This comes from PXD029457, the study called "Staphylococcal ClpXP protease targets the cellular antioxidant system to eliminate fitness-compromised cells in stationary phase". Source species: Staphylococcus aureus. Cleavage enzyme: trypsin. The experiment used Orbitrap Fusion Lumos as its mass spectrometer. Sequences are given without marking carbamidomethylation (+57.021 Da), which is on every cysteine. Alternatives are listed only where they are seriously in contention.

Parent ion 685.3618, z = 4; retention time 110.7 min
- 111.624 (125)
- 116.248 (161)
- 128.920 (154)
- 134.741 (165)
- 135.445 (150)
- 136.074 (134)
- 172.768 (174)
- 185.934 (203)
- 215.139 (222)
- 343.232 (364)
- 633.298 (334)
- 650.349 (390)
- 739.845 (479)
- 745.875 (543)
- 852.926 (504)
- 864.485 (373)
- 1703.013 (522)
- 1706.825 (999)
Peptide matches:
1. LLPLHHLM[Oxidation]EAGFDVDVATLSGYPVK (60%)
Observed mass: 2737.418 Da
Ions assigned:
m/z 136.074: immonium Y
m/z 343.232: y3
m/z 650.349: y6
m/z 745.875: b13²⁺
m/z 852.926: b15²⁺
m/z 864.485: y8